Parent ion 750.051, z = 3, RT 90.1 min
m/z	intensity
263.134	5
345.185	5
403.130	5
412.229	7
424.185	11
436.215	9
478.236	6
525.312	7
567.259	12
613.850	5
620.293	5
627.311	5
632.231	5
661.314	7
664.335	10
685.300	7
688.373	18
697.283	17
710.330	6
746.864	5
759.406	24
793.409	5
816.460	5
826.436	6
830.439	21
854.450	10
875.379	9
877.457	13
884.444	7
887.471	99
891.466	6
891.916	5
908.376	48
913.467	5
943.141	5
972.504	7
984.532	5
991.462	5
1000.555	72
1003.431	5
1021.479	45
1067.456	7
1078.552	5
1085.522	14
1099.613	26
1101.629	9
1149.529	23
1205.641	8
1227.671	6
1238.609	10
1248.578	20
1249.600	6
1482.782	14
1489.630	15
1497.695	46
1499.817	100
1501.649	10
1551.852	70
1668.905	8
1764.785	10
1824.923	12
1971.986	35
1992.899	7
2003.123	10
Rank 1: YLM[Oxidation]ASDPNLQVLGAAYIQHK (prob. 0.99)
Modified residues: oxidation on M3
Calculated mass: 2247.1358 Da
Bonds covered: 14 of 19
Source protein: Plakophilin-3 (PKP3, Q9Y446)
Protein's organism: Homo sapiens
Observed mass: 2247.131 Da
Order not fixed by the main ion series: Y1-L2, S5-D6, P7-N8, Q18-K20
Explained peaks: 412.229 y3, 424.185 b3, 525.312 y4, 688.373 y5, 697.283 b6, 759.406 y6, 830.439 y7, 877.457 y16²⁺, 887.471 y8, 908.376 b8, 1000.555 y9, 1003.431 b9-H2O, 1021.479 b9, 1085.522 b10-CH4SO, 1099.613 y10, 1149.529 b10, 1227.671 y11, 1248.578 b11, 1551.852 y14, 1824.923 y17, 1971.986 y18

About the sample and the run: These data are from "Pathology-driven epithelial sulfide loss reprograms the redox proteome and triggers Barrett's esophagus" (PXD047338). The sample comes from Homo sapiens. Experimental condition: material: esophageal biopsy. The sample was digested using trypsin. Mass spectrometer used: timsTOF Pro 2.